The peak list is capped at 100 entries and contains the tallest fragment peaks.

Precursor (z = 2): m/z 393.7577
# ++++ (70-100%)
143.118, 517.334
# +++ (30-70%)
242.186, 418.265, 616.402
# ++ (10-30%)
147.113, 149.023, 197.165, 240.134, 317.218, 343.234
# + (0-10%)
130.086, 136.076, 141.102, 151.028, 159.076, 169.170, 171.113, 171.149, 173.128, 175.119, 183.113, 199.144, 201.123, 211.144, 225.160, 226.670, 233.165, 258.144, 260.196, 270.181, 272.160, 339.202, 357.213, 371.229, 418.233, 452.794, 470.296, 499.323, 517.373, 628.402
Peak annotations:
mz,ion
130.086,y1-NH3
143.118,a1
147.113,y1
159.076,TG internal
171.113,b1
171.149,VV-CO internal
199.144,VV internal
201.123,y4-NH3++
240.134,VTG-H2O internal
242.186,a2
258.144,VTG internal
260.196,y2
270.181,b2
272.160,TGL internal
317.218,y3
357.213,VVTG internal
371.229,VTGL internal
418.265,y4
470.296,b4
499.323,y5-H2O
517.334,y5
616.402,y6
Putative peptide: (cam)-LVVTGLK - 0.85 or something else - 0.15
Precursor mass error: -0.3 ppm
Intensity explained: 82%
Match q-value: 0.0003
Protein match: Titin (Ttn, A2ASS6)
Precursor neutral mass: 785.501 Da
Residues whose order the peaks leave open: none

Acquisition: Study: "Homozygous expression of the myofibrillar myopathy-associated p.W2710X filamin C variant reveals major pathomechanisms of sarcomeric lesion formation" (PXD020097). Biological source: Mus musculus. Laser microdissection of type I and II soleus fiber sarcoplasm; formic acid lysis, reduction/alkylation, tryptic digestion; ~200 ng peptides on UltiMate 3000 nano LC coupled to Q Exactive, label-free DDA; Mascot search, spectral counting. Sample details: material: soleus muscle fiber sarcoplasm, laser-microdissected; extract: tryptic digest. Protein cleavage by trypsin. The spectra were recorded on Q Exactive.